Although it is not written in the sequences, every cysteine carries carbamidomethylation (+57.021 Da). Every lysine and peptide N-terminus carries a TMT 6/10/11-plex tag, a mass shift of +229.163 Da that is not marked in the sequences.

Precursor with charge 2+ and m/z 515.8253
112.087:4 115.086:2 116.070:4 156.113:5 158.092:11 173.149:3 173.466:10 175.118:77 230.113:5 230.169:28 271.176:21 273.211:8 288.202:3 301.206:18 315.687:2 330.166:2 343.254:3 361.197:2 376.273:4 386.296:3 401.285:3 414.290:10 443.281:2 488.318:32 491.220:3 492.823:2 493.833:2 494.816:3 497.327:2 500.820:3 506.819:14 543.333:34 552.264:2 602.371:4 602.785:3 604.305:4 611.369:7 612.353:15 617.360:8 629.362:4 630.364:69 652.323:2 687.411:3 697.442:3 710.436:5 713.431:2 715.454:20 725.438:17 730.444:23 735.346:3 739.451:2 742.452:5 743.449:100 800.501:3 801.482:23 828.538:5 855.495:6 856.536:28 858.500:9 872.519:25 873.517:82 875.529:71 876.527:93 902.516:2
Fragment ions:
m/z 175.118: y1 +R
m/z 288.202: y2 +I
m/z 401.285: y3 +L
m/z 488.318: y4 +S
m/z 617.360: y5 +E
m/z 730.444: y6 +L
m/z 301.206: b1 +A
m/z 414.290: b2 +L
m/z 543.333: b3 +E
m/z 630.364: b4 +S
m/z 743.449: b5 +L
m/z 856.536: b6 +I
m/z 158.092: y1-NH3
m/z 271.176: y2-NH3
m/z 612.353: b4-H2O
m/z 725.438: b5-H2O
m/z 273.211: a1
m/z 386.296: a2
m/z 602.371: a4
m/z 715.454: a5
m/z 828.538: a6
m/z 506.819: p-H2O 2+
m/z 330.166: int. LES
m/z 112.087: imm. R-NH3
m/z 230.169: cleaved tag
Peptide call: ALESLIR
Chance of being right: 99%
Runners-up: none in contention
PTMs: only the fixed ones
Intensity explained: 57%
Cleavages seen: 6 of 6
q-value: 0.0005
Source protein: Pentafunctional AROM polypeptide (CTHT_0008860, G0S061)
Organism: Chaetomium thermophilum
Residues whose order the peaks leave open: none

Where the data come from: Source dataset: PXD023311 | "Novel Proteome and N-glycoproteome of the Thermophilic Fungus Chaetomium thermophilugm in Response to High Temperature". The sample originates from Thermochaetoides thermophila. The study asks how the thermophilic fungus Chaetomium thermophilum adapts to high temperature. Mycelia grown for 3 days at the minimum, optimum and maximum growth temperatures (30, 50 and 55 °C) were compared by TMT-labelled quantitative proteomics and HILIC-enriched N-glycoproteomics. Recorded for this sample: strain: CGMCC 3.17990; material: mycelium; medium: CCM medium; time: 3 days growth; temperature: 30, 50 and 55 °C mixed in one TMT set; fraction: 14. Proteolysis was carried out with trypsin. Instrument: Q Exactive Plus, HCD.